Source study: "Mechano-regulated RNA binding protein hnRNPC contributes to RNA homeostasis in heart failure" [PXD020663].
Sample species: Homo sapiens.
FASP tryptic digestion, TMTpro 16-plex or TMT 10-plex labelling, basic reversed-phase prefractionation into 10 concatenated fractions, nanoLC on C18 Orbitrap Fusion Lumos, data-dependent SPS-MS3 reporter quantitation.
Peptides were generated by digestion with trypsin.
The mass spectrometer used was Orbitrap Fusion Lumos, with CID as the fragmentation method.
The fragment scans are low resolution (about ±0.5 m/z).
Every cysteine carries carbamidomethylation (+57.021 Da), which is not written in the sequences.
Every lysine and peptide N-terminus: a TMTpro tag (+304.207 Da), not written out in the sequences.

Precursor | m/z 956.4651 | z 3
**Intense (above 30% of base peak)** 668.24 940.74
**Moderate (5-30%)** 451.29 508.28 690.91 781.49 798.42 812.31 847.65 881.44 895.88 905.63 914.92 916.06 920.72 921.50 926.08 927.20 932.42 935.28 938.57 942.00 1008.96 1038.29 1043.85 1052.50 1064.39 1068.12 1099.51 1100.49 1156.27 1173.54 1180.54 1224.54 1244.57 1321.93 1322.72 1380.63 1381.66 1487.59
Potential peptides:
- QGDVTCVCGVGWAGDGYICGK (90%)
Modified residues: only the fixed ones
Precursor error: +1.3 ppm
Matched intensity: 37%
Bond coverage: 9 of 20
From protein: Thrombospondin-4 (THBS4, P35443)
Position in protein: 443-463
Taxon: Homo sapiens
Residues whose order the peaks leave open: Q1-V7, G9-V10, G11-W12, G14-Y17
Peak identities:
ion	m/z
y1	451.29
y2	508.28
y3	668.24
b10++	690.91
y4	781.49
b12++	812.31
b17++	1043.85
b7	1064.39
y7-NH3	1099.51
b18++	1100.49
y8	1173.54
b19++ or y19-H2O++	1180.54
b8	1224.54
y9	1244.57
b10	1380.63
b10 isotope	1381.66
y11	1487.59